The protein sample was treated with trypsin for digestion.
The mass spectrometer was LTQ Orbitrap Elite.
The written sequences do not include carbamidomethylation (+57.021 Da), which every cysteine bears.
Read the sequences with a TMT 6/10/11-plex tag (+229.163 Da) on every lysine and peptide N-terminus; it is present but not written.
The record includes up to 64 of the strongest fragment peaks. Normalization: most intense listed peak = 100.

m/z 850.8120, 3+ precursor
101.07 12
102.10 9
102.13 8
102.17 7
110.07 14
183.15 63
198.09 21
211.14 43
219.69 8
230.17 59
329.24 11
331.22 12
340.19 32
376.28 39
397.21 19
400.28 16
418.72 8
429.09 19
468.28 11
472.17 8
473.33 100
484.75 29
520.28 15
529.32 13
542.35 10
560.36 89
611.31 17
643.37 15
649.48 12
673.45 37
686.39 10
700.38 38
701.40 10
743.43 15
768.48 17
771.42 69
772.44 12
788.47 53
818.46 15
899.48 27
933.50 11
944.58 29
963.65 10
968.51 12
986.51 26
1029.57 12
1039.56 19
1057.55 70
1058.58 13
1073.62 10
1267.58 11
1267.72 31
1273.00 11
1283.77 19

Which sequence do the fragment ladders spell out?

The precursor sits at m/z 850.8120 with charge 3+, so the neutral mass is 2549.414 Da.

y series, C-terminal end first, starting from the mass of water plus a proton (19.018):
y1 376.28: +357.26 = K(+229.16)
y2 473.33: +97.05 = P
y3 560.36: +87.03 = S
y4 673.45: +113.09 = L/I
y5 788.47: +115.02 = D
y(n) 944.58: +156.11 = possibly R
y(n) 1073.62: +129.04 = E
Final y -> MH+: 1476.80 = an open gap

Reading the b ions from the N-terminus, with a proton (1.007) as the start:
b1 329.24: +328.23 = V with the terminal +229.16
b2 400.28: +71.04 = A
b3 529.32: +129.04 = E
b4 643.37: +114.05 = N
b5 700.38: +57.01 = G
b6 771.42: +71.04 = A
b7 899.48: +128.06 = Q
b8 986.51: +87.03 = S
b9 1057.55: +71.04 = A

Across the two ladders, b 1057.55 to the complement of y 1073.62: 420.26 = an open gap

Partial sequence: VAENGAQSA[gap 420.26]E[gap 156.11]DLSPK. Leu and Ile weigh the same, so both are written L.

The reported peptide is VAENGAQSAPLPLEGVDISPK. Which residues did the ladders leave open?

The gap of 420.26 is PLPL, calculated 420.274.
The gap of 156.11 is GV, calculated 156.090.
The whole peptide comes to 2549.411 Da, against 2549.414 measured.

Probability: 99%
Identified fragments:
ion	m/z
imm. Q	101.07
int PL-CO	183.15
int PL	211.14
whole tag	230.17
b1	329.24
int PLE	340.19
y1	376.28
int PLEG	397.21
b2	400.28
y2	473.33
b3	529.32
y3-H2O	542.35
y3	560.36
int PLEGVD	611.31
b4	643.37
y4	673.45
b5	700.38
b6	771.42
y5	788.47
b7	899.48
y7	944.58
b8-H2O	968.51
b8	986.51
b9	1057.55
y8	1073.62